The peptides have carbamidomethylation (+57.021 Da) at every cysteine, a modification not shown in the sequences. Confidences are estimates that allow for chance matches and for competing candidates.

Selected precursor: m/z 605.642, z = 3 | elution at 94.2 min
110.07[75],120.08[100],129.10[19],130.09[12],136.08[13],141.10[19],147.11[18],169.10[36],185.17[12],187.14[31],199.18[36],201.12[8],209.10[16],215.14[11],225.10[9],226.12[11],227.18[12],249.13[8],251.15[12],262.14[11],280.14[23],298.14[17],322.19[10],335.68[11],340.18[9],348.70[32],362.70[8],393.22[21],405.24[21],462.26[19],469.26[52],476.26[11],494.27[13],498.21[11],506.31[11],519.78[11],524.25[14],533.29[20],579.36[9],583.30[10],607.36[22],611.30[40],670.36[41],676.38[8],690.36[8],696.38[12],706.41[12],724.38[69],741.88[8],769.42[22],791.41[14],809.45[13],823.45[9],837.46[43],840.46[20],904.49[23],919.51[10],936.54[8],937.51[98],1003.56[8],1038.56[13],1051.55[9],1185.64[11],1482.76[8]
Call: MVFQENSRVIVM[Dioxidation]TTK (very low)
Observed mass: 1813.904 Da
Peaks accounted for: 120.08 is imm. F, 130.09 is y(1)-NH3, 147.11 is y(1), 362.70 is y(6)++, 611.30 is y(5), 724.38 is y(6), 823.45 is y(7)

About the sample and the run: Species: Homo sapiens. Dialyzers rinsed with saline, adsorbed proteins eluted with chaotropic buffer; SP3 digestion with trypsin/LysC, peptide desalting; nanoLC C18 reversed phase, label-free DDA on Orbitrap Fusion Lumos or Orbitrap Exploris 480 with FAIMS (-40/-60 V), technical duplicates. Recorded for this sample: material: hemodialysis membrane eluate; clinical group: end stage renal disease; treatment: hemodialysis; extract: chaotropic buffer elution; time: day 5; method: Orbitrap Exploris 480 with FAIMS. Enzymatic digestion was performed using trypsin. For these spectra the fragmentation method was HCD.